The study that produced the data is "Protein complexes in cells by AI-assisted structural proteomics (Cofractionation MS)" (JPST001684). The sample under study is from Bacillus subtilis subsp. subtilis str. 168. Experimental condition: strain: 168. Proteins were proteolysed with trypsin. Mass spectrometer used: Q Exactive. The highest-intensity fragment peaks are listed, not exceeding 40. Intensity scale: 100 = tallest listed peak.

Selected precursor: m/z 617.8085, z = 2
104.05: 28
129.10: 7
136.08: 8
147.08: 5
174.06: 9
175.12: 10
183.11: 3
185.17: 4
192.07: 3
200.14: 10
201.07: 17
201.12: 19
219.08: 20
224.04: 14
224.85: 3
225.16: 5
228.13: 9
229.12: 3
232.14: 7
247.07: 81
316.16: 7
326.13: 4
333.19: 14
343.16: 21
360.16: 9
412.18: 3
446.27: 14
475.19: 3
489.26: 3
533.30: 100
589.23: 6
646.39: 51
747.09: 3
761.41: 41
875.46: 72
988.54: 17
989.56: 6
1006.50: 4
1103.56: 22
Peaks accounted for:
| m/z | ion |
|---|---|
| 175.12 | y1+ +R |
| 232.14 | y2+ +G |
| 333.19 | y3+ +T |
| 446.27 | y4+ +I |
| 533.30 | y5+ +S |
| 646.39 | y6+ +I |
| 761.41 | y7+ +D |
| 875.46 | y8+ +N |
| 988.54 | y9+ +I |
| 1103.56 | y10+ +D |
| 247.07 | b2+ +MD |
| 360.16 | b3+ +I |
| 589.23 | b5+ +ND |
| 316.16 | y3-NH3+ |
| 219.08 | a2+ |
| 183.11 | internal IS-H2O |
| 200.14 | internal IN-CO |
| 201.12 | internal IS |
| 228.13 | internal IN |
| 229.12 | internal DI |
| 343.16 | internal DIN |
| 104.05 | imm(M) |
Interpretation: MDINDISITGR, 0.99
Formula: C50H87N15O19S
Monoisotopic mass: 1233.6023 Da
Cleavages seen: 10 of 10
Organism: Bacillus subtilis
Precursor neutral mass: 1233.602 Da